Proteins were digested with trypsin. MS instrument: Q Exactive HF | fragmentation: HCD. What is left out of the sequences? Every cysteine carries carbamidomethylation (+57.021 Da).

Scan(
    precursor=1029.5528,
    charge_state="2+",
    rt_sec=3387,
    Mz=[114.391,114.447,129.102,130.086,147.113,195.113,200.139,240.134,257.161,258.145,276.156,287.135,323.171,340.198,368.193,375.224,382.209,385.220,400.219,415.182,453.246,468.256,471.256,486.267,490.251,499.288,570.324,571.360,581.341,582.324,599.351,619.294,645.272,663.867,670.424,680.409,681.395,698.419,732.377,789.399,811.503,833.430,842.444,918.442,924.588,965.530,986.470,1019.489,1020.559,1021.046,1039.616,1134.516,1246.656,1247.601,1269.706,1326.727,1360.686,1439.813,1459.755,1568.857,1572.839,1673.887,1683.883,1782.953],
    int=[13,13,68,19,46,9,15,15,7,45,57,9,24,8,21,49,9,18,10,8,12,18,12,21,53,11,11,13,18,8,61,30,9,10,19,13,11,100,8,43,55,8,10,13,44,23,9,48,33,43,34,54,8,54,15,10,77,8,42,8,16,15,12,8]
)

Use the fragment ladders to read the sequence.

The neutral mass is 2057.091 Da for the 2+ precursor at m/z 1029.5528.

We read the y series from the C-terminus, starting from water plus a proton (19.018):
y1 147.113: +128.095 = K
y2 276.156: +129.043 = E
y3 375.224: +99.068 = V
y4 490.251: +115.027 = D
y5 619.294: +129.043 = E
y6 732.377: +113.083 = L/I
y7 789.399: +57.022 = G
y8 918.442: +129.043 = E
y9 1019.489: +101.047 = T
y10 1134.516: +115.027 = D
y11 1247.601: +113.085 = L/I
y12 1360.686: +113.085 = L/I
y13 1459.755: +99.069 = V
y14 1572.839: +113.084 = L/I
y15 1673.887: +101.048 = T
From the last y ion to the intact peptide (MH+): 384.21 = an unread stretch

From a start of one proton (1.007), the b ions read from the N-terminal end:
b2 200.139: +199.132 = a gap that could be A + K
b3 257.161: +57.022 = G
b4 385.220: +128.059 = Q
b5 486.267: +101.047 = T
b6 599.351: +113.084 = L/I
b7 698.419: +99.068 = V
b8 811.503: +113.084 = L/I
b9 924.588: +113.085 = L/I
b10 1039.616: +115.028 = D
b12 1269.706: +230.090 = a gap that could be E + T, or M + V
b13 1326.727: +57.021 = G
b14 1439.813: +113.086 = L/I
b15 1568.857: +129.044 = E
b16 1683.883: +115.026 = D
b17 1782.953: +99.070 = V
Last b ion to whole peptide (MH+, less water): 257.13 = a gap that could be A + W, or E + K, or R + T

The steps fix <199.132>GQTLVLLDTEGLEDVEK, where a mass stands for residues that they leave open. Mass does not tell L from I, so L stands for either.

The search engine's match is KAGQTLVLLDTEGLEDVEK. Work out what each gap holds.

199.132: KA, 199.132 by calculation
Peptide mass: 2057.089 Da (calculated).

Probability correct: 99%
Assigned peaks: y1-H2O (129.102), y1-NH3 (130.086), y1 (147.113), b2 (200.139), b3-NH3 (240.134), b3 (257.161), y2-H2O (258.145), y2 (276.156), int(GQT) (287.135), b4-NH3 (368.193), y3 (375.224), b4 (385.220), int(GQTL) (400.219), int(GLED) (415.182), b5-H2O (468.256), b5 (486.267), y4 (490.251), a6 (571.360), b6-H2O (581.341), b6-NH3 (582.324), b6 (599.351), y5 (619.294), b13^2 (663.867), a7 (670.424), b7-H2O (680.409), b7-NH3 (681.395), b7 (698.419), y6 (732.377), y7 (789.399), b8 (811.503), b16^2 (842.444), y8 (918.442), b9 (924.588), y9 (1019.489), precursor-NH3^2 (1021.046), b10 (1039.616), y10 (1134.516), y11 (1247.601), b12 (1269.706), b13 (1326.727), y12 (1360.686), b14 (1439.813), y13 (1459.755), b15 (1568.857), y14 (1572.839), y15 (1673.887), b16 (1683.883), b17 (1782.953)